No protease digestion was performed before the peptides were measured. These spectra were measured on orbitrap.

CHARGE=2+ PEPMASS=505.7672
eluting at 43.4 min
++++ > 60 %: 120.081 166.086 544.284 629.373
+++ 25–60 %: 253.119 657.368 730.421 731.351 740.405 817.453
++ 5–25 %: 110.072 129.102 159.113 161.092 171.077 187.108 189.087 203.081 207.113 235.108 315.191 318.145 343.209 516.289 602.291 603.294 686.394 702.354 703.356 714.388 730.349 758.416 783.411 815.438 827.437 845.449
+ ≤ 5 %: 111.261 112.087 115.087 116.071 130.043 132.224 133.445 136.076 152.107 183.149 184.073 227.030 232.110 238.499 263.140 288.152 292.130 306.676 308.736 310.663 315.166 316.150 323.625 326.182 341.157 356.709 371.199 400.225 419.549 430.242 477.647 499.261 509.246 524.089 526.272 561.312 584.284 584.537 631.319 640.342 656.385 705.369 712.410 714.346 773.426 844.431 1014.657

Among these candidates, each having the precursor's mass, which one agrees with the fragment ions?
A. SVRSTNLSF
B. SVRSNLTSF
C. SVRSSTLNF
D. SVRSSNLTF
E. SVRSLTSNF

Option B.

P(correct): 0.99
Peak identities: 166.09 = y1; 120.08 = Imm-F; 544.28 = b5; 629.37 = a6; 657.37 = b6; 730.42 = a7; 253.12 = y2; 817.45 = a8; 740.41 = b7-18; 758.42 = b7; 207.11 = b4-17^2+; 159.11 = a2; 171.08 = int(TS-18); 343.21 = b3; 827.44 = b8-18; 516.29 = a5; 161.09 = int(TS-28); 845.45 = b8; 235.11 = y2-18; 187.11 = b2; 189.09 = int(TS); 640.34 = b6-17; 430.24 = b4; 326.18 = b3-17; 526.27 = b5-18; 112.09 = Imm-R-17; 371.20 = b7-17^2+; 315.17 = int(SNL)